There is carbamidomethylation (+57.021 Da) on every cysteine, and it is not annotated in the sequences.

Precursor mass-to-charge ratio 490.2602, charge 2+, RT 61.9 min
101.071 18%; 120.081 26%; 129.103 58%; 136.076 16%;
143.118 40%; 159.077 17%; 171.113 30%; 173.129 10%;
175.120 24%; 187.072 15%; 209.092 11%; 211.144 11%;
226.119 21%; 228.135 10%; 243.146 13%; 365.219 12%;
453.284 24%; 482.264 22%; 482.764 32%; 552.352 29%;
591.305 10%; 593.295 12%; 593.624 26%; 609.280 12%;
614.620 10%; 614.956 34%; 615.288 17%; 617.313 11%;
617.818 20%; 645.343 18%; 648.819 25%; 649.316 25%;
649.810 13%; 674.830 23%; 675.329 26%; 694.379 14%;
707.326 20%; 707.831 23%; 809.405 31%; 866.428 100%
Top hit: LGDTDLFAK
How sure: 98%
Modifications: none | Chemical formula: C44H70N10O15 | Calculated mass: 978.5022 Da | Share of listed intensity explained: 34% | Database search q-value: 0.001 | Measured neutral mass: 978.506 Da
Identified fragments: F immonium 120.081, y1-H2O 129.103, a2 143.118, b2 171.113, y3 365.219, y6 694.379, y7 809.405, y8 866.428

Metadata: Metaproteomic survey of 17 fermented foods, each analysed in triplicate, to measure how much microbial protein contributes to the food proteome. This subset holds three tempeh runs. Sample conditions: material: tempeh; extract: SDS lysate, S-Trap tryptic peptides. Proteins were digested with trypsin. The measurements used Orbitrap Exploris 480 as the mass spectrometer and HCD for fragmentation.